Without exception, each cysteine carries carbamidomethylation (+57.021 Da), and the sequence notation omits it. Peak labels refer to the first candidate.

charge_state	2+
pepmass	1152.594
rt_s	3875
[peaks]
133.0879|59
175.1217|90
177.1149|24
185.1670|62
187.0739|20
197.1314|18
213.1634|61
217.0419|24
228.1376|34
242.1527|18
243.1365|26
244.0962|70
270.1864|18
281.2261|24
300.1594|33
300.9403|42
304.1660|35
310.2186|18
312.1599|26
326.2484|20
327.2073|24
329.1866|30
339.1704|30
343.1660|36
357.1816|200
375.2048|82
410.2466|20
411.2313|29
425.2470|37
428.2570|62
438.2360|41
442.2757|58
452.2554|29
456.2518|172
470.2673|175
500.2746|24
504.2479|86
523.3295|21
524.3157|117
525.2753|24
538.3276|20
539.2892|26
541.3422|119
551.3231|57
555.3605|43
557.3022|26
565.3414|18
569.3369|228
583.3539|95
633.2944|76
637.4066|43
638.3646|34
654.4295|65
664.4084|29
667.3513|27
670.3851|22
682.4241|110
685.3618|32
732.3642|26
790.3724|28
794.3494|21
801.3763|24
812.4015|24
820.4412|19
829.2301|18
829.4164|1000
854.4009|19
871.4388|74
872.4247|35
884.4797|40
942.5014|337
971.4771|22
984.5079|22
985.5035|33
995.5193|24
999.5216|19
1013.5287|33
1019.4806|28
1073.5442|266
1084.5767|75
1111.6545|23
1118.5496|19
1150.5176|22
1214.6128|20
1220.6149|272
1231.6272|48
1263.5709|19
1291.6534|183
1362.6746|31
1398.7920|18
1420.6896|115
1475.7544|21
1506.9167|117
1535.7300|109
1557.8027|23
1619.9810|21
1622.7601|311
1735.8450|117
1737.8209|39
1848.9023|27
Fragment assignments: 175.1217 y1; 304.1660 y2; 375.2048 y3; 504.2479 y4; 633.2944 y5; 732.3642 y6; 829.4164 y7; 942.5014 y8; 1073.5442 y9; 1220.6149 y10; 1291.6534 y11; 1420.6896 y12; 1535.7300 y13; 1622.7601 y14; 1735.8450 y15; 213.1634 b2; 270.1864 b3; 327.2073 b4; 456.2518 b5; 569.3369 b6; 682.4241 b7; 884.4797 b9; 1013.5287 b10; 1084.5767 b11; 1231.6272 b12; 1362.6746 b13; 1475.7544 b14; 438.2360 b5-H2O; 551.3231 b6-H2O; 664.4084 b7-H2O; 995.5193 b10-H2O; 185.1670 a2; 428.2570 a5; 541.3422 a6; 654.4295 a7; 187.0739 internal-GE; 197.1314 internal-PV; 228.1376 internal-LGG; 243.1365 internal-EL; 244.0962 internal-GGE; 300.1594 internal-GEL; 310.2186 internal-LPV; 357.1816 internal-LGGE
ID: VLGGELLSDEAFMLPVEEAER
Confidence: very high, 99%
PTMs: none | Formula: C101H162N24O35S | Theoretical neutral mass: 2303.1355 Da | Intensity explained: 71% | Cleavages seen: 19 of 20 | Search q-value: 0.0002 | Source protein: Ribosomal RNA small subunit methyltransferase G (rsmG, A0A1D2KFJ5) | Species: Brochothrix thermosphacta | Measured neutral mass: 2303.173 Da | Residues the ladder does not order: V1-L2

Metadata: The sample: material: bacterial cells; medium: meat simulation medium; time: exponential growth phase. Cleavage enzyme: trypsin. Instrument and fragmentation method: Q Exactive HF-X, HCD.